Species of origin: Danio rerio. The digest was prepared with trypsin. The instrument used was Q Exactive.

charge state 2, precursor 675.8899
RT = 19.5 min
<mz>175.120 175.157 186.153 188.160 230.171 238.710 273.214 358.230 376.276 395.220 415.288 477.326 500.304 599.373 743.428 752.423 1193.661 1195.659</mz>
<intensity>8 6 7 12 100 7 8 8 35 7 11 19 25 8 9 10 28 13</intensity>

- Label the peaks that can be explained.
  376.276	y1
477.326	y2
752.423	y5
500.304	b4
599.373	b5
743.428	b7
415.288	a3
230.171	tag ion

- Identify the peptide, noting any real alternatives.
  (+229.16)-GGVGVGSMTK(+229.16)
Match confidence: 99%
Could also be: nothing close

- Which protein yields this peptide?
  Small ribosomal subunit protein eS19 (rps19, A0A0R4IJ49), residues 75 to 84.

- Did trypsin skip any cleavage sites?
  No.

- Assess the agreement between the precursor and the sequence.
  The theoretical value, m/z 675.8944, yields a relative error of -6.7 ppm.

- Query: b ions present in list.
  b4, b5 and b7.